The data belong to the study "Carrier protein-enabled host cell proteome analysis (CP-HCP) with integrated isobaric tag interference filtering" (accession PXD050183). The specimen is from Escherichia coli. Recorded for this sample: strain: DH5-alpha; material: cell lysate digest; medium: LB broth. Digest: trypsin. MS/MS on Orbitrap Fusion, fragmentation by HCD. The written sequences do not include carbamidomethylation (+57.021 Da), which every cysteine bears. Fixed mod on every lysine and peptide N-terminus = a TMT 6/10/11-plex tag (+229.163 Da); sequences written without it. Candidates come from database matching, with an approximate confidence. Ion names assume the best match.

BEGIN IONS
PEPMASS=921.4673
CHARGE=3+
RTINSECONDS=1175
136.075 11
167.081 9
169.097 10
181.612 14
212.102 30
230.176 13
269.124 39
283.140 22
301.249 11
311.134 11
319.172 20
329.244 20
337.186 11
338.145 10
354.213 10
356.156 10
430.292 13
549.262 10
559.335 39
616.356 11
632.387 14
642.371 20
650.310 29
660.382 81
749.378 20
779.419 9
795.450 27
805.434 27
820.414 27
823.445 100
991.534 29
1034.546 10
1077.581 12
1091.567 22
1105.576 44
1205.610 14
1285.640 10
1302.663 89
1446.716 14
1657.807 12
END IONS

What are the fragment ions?
319.172 → y3
549.262 → y5
650.310 → y6
749.378 → y7
820.414 → y8
1034.546 → y10
1091.567 → y11
1205.610 → y12
1302.663 → y13
1446.716 → y15
1657.807 → y17
660.382 → b4
823.445 → b5
991.534 → b7
1105.576 → b8
1285.640 → y13-NH3
642.371 → b4-H2O
805.434 → b5-H2O
1077.581 → a8
169.097 → PA internal
212.102 → NP internal
269.124 → PNG internal
283.140 → PAN internal
356.156 → PNGS internal
136.075 → immonium Y

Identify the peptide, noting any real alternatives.
VTETYPANPNGSPNGITAVTTESGR
How sure: near certain
Next best: nothing close